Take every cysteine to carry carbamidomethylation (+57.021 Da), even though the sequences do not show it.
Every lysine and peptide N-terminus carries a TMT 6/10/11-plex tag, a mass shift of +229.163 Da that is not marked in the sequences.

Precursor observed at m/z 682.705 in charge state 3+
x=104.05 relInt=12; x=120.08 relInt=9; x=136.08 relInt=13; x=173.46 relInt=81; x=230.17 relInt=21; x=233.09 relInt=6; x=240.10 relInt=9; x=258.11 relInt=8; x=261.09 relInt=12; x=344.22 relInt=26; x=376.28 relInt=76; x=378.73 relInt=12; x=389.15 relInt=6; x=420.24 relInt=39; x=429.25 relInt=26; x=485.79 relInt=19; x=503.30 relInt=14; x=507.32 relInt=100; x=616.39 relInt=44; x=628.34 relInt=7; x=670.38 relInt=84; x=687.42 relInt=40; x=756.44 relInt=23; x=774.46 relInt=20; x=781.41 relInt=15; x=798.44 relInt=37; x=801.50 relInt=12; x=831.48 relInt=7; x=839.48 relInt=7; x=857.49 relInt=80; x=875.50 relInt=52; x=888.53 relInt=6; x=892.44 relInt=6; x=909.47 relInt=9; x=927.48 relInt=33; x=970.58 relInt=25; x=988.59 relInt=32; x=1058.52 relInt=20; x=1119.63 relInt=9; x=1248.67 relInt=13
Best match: ATTLASTLMEQYMK (99%)
PTMs: only the fixed ones
Formula: C84[13C]8H154N18[15N]2O27S2
Cleavages seen: 11 of 13
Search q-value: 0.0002
Protein: Ras GTPase-activating protein 1 (RASA1, P20936)
Taxon: Homo sapiens
Residues the ladder does not order: A1-T3
Fragment ions: 507.32 (y2), 670.38 (y3), 857.49 (b7-H2O), 376.28 (y1), 875.50 (b7), 616.39 (b4), 687.42 (b5), 798.44 (y4), 927.48 (y5), 988.59 (b8), 970.58 (b8-H2O), 756.44 (b6-H2O), 230.17 (tag ion), 774.46 (b6), 1058.52 (y6), 781.41 (y4-NH3), 503.30 (b3), 136.08 (immonium Y), 1248.67 (b10), 261.09 (int(ME)), 104.05 (immonium M), 1119.63 (b9), 909.47 (y5-H2O), 240.10 (int(EQ-H2O)), 258.11 (int(EQ)), 233.09 (int(ME-CO)), 389.15 (int(MEQ))

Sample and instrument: The sample derives from Homo sapiens. Conditions of this sample: material: sperm from semen; clinical group: normal. Proteins were subjected to digestion with trypsin. Run on Orbitrap Fusion, fragmented with HCD.